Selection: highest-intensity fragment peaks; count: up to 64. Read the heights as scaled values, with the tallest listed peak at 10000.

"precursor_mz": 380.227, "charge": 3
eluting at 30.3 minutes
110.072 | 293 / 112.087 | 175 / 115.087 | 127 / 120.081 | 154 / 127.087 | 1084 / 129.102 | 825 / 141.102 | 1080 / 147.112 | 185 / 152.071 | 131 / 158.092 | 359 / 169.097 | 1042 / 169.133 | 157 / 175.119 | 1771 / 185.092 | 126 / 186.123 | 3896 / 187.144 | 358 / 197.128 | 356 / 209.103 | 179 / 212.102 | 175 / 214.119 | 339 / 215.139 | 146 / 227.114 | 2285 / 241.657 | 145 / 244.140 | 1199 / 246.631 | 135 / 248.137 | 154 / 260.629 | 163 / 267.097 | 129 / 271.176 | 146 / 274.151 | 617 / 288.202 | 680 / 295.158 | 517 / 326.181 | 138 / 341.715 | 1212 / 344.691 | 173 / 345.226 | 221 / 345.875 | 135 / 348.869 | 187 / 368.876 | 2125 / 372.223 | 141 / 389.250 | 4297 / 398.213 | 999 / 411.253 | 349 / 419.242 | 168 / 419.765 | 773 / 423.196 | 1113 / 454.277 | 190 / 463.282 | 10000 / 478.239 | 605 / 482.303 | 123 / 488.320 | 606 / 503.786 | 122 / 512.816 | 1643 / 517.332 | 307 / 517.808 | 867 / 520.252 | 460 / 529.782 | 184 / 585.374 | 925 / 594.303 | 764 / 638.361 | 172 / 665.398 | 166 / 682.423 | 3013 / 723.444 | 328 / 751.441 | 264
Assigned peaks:
  175.119 y1 +R
  288.202 y2 +L
  389.250 y3 +T
  488.320 y4 +V
  585.374 y5 +P
  682.423 y6 +P
  341.715 y6²⁺
  419.765 y7²⁺ +R
  463.282 y8²⁺ +S
  512.816 y9²⁺ +V
  214.119 b2 +NV
  326.181 b6²⁺
  158.092 y1-NH3
  271.176 y2-NH3
  372.223 y3-NH3
  665.398 y6-NH3
  411.253 y7-NH3²⁺
  454.277 y8-H2O²⁺
  186.123 a2
  169.133 int(PV-CO)
  187.144 int(TL-CO)
  197.128 int(PV)
  215.139 int(TL)
  244.140 int(SR)
  112.087 imm(R-NH3)
Rank 1: NVSRPPVTLR
Reliability: very strong, 99%
PTMs: none
Theoretical neutral mass: 1137.6618 Da
Bond coverage: 9 of 9
Species: Homo sapiens

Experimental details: Origin (species): Homo sapiens. The data were collected using HCD fragmentation.